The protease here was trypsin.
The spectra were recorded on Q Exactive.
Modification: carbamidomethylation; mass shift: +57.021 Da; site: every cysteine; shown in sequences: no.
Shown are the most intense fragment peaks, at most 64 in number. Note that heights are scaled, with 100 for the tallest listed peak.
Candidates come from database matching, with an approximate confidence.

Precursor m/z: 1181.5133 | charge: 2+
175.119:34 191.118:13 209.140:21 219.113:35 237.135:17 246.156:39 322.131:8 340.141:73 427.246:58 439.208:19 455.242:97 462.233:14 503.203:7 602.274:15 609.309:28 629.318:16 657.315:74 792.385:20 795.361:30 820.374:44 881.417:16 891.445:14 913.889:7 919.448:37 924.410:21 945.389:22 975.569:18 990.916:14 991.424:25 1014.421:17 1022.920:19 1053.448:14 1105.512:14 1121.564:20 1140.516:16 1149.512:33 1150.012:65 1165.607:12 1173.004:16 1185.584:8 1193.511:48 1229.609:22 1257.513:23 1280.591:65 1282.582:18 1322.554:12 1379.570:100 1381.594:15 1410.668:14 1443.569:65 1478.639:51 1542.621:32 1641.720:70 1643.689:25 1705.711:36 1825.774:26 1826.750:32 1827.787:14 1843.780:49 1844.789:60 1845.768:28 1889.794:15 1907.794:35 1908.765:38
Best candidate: AFVHW[+15.9949]YVGEGM[+15.9949]EEGEFSEAR, probability 90%
Modified residues: oxidation on W5 and oxidation on M11
Molecular formula: C105H144N26O35S
Monoisotopic mass: 2361.0008 Da
Backbone bonds with an ion: 13 of 19
Precursor neutral mass: 2361.012 Da
Order not fixed by the main ion series: A1-F2, G8-E9, G10-M11, G14-F16, S17-E18
Fragment annotation:
- 175.119: y1 +R
- 246.156: y2 +A
- 462.233: y4 +SE
- 795.361: y7 +GEF
- 924.410: y8 +E
- 1053.448: y9 +E
- 1257.513: y11 +GM[+15.9949]
- 1443.569: y13 +GE
- 1542.621: y14 +V
- 1705.711: y15 +Y
- 1907.794: y16 +W[+15.9949]
- 1022.920: y17++ +H
- 219.113: b2 +AF
- 455.242: b4 +VH
- 657.315: b5 +W[+15.9949]
- 820.374: b6 +Y
- 919.448: b7 +V
- 1105.512: b9 +GE
- 1193.511: y11-CH4SO
- 1322.554: y12-CH4SO
- 1379.570: y13-CH4SO
- 1478.639: y14-CH4SO
- 1843.780: y16-CH4SO
- 945.389: y16-H2O++
- 990.916: y17-CH4SO++
- 1014.421: y17-NH3++
- 191.118: a2
- 427.246: a4
- 629.318: a5
- 792.385: a6
- 1149.512: prec-CH4SO++
- 1173.004: prec-NH3++
- 439.208: internal-VHW[+15.9949]
- 503.203: internal-HW[+15.9949]Y
- 602.274: internal-VHW[+15.9949]Y
- 991.424: y17-CH4SO++ isotope
- 1150.012: prec-CH4SO++ isotope
- 1844.789: y16-CH4SO isotope